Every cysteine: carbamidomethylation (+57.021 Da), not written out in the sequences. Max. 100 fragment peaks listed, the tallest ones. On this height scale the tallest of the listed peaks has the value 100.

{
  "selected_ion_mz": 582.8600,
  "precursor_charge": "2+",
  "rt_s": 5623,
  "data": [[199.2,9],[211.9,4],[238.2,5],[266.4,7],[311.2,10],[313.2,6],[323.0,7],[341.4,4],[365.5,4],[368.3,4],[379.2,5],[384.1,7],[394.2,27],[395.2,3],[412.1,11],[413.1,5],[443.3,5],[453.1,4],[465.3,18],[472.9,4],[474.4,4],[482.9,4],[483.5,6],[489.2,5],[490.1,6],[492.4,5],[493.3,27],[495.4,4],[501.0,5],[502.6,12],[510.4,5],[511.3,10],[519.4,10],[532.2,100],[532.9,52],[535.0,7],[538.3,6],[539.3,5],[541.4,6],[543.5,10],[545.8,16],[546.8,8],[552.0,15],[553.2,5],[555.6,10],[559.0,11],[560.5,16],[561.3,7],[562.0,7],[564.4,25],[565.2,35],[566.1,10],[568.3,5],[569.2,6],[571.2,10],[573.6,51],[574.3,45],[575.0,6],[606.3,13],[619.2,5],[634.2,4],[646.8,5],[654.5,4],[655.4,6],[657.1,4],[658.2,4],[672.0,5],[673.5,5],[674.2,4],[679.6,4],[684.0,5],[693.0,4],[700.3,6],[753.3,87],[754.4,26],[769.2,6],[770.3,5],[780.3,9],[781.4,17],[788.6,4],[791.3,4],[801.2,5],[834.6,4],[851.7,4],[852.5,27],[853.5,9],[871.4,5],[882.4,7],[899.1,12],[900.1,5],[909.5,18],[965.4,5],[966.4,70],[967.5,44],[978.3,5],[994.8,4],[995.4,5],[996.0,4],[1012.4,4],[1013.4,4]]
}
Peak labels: 532.2 y10^2, 753.3 y6, 966.4 y9, 573.6 prec-18^2, 967.5 y9+i, 493.3 y4, 852.5 y7, 754.4 y6+i, 909.5 y8, 606.3 y5, 899.1 b9, 412.1 b5, 559.0 b6, 853.5 y7+i, 882.4 b9-17, 769.2 b8-17, 995.4 b10-17, 379.2 y3, 900.1 b9+i, 1012.4 b10
Peptide call: TPGGVFLNLLK[Label:13C(6)] (near certain)
Elemental formula: C49[13C]6H91N13O14
Theoretical neutral mass: 1163.7010 Da
Explained intensity: 45%
Source protein: Phosphorylated adapter RNA export protein (Phax, Q9JJT9)
Species: Mus musculus

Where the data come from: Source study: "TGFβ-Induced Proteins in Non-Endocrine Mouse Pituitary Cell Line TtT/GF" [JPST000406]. Taxon: Mus musculus. Conditions of this sample: strain: TtT/GF; material: cultured cells; silac mix: vehicle (light) and SB431542 TGFβ receptor I inhibitor (heavy); fraction: fraction 22. Proteolysis: trypsin. Instrument of acquisition: LTQ Orbitrap. Fragment m/z values are accurate only to about 0.5.